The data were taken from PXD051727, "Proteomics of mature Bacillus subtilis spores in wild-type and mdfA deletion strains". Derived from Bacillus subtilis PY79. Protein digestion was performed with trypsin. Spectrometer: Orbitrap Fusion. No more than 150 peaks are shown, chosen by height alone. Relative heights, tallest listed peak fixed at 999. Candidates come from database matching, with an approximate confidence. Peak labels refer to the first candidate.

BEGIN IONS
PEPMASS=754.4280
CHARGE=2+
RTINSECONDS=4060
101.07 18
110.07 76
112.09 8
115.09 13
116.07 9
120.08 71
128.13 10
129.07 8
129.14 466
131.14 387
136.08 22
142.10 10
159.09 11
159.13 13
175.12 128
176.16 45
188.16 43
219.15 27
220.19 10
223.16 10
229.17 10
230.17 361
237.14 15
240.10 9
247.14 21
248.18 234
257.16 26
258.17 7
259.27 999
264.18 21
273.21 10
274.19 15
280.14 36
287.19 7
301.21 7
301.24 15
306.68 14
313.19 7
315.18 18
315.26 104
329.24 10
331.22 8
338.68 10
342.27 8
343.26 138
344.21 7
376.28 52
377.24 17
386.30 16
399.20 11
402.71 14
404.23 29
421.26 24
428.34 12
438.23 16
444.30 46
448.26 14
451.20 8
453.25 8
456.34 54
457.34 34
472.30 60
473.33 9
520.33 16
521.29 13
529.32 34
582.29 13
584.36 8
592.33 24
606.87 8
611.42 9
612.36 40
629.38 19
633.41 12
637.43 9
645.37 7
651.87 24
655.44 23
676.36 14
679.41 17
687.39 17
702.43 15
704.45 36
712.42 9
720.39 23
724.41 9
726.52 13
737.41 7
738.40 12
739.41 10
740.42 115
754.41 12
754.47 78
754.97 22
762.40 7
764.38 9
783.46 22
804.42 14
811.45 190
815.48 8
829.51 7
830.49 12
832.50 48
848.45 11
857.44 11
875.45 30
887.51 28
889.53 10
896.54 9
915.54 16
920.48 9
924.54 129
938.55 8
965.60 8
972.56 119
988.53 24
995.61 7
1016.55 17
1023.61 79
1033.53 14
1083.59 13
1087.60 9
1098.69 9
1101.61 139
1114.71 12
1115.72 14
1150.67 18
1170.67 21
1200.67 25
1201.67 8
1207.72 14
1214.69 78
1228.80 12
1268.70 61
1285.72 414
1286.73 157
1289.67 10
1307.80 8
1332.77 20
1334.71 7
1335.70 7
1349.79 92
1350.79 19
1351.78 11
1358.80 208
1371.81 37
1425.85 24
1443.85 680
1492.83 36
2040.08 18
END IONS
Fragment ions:
ion	m/z
imm(Q)	101.07
imm(R-NH3)	112.09
imm(F)	120.08
tag reporter	128.13
tag reporter	129.14
tag reporter	131.14
y1	175.12
tag ion	230.17
y2-NH3	257.16
y2	274.19
a1	315.26
b1	343.26
y6-NH3++	344.21
y3-NH3	404.23
y3	421.26
a2	444.30
b2	472.30
y4	520.33
b3	529.32
b4-CH4SO	612.36
y5	633.41
b4	676.36
y6	704.45
b5-CH4SO	740.42
b5	804.42
b6-CH4SO	811.45
y7-NH3	815.48
y7	832.50
b6-H2O	857.44
b6	875.45
y8-CH4SO	915.54
b7-CH4SO	924.54
y9-CH4SO	972.56
b7	988.53
b8-CH4SO	1023.61
b8	1087.60
y10-CH4SO	1101.61
b9-CH4SO	1170.67
Top candidate: [+229.1629]-LEGM[+15.9949]QALVFVR
Assignment confidence: very likely
Also possible: -
Precursor mass error: -1.1 ppm
Cleavages seen: 10 of 10
Organism: Bacillus subtilis
Precursor neutral mass: 1506.841 Da
Residues whose order the peaks leave open: none